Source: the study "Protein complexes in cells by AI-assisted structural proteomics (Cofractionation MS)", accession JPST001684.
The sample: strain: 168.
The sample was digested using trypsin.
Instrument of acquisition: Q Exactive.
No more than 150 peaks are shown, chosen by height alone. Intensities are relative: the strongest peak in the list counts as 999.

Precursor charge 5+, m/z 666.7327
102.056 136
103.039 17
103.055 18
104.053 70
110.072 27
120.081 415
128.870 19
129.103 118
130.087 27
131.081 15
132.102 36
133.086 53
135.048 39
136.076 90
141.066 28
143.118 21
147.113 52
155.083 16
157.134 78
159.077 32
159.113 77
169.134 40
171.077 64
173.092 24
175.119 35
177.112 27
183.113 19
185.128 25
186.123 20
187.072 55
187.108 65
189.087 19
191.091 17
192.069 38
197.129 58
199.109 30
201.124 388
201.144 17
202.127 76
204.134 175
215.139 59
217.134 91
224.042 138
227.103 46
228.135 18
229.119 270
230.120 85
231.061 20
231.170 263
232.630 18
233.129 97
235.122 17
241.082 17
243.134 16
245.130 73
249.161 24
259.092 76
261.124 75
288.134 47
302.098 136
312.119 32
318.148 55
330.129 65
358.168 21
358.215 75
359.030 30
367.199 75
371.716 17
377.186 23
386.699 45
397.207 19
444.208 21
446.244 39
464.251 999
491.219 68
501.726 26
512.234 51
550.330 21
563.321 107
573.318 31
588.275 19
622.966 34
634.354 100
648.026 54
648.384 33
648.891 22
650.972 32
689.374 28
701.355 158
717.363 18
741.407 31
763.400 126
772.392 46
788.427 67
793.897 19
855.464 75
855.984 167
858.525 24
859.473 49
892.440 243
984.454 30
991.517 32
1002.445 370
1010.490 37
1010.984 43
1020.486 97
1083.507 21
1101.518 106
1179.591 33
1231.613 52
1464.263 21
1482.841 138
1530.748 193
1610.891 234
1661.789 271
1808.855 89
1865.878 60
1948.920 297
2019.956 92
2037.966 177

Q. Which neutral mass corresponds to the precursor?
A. Evaluating 5 × (m/z − 1.00728) gives 3328.627 Da.

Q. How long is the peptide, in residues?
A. 30 residues long.

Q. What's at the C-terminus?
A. It is lysine (K).

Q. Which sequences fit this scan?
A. PFLMKPNHHELGEMFGTAITSVEEAVPYGK
Confidence: 99%

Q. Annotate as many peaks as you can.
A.
147.113 → y1 +K
204.134 → y2 +G
367.199 → y3 +Y
464.251 → y4 +P
232.630 → y4²⁺
563.321 → y5 +V
634.354 → y6 +A
763.400 → y7 +E
892.440 → y8 +E
991.517 → y9 +V
1179.591 → y11 +TS
245.130 → b2 +PF
358.215 → b3 +L
1231.613 → b10
701.355 → b12²⁺ +LG
1530.748 → b13 +E
1661.789 → b14 +M
1808.855 → b15 +F
1865.878 → b16 +G
2037.966 → b18 +TA
129.103 → y1-H2O
130.087 → y1-NH3
186.123 → y2-H2O
187.108 → y2-NH3
1948.920 → b17-H2O
2019.956 → b18-H2O
1010.490 → b18-H2O²⁺
217.134 → a2
131.081 → internal-GT-CO
141.066 → internal-GT-H2O
155.083 → internal-TA-H2O
157.134 → internal-AI-CO
159.077 → internal-GT
169.134 → internal-VP-CO
171.077 → internal-TS-H2O
173.092 → internal-TA
185.128 → internal-AI
187.072 → internal-GE
189.087 → internal-TS
197.129 → internal-VP
201.124 → internal-VE-CO
215.139 → internal-IT
229.119 → internal-VE
233.129 → internal-PY-CO
241.082 → internal-EE-H2O
243.134 → internal-EL
259.092 → internal-EE
261.124 → internal-PY
312.119 → internal-EEA-H2O
330.129 → internal-EEA
377.186 → internal-FGTA
397.207 → internal-EAVP
102.056 → Imm-E
104.053 → Imm-M
110.072 → Imm-H
120.081 → Imm-F
136.076 → Imm-Y
202.127 → internal-VE-CO 13C
230.120 → internal-VE 13C
1010.984 → b18-H2O²⁺ 13C

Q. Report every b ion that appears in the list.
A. b2, b3, b10, b12, b13, b14, b15, b16 and b18.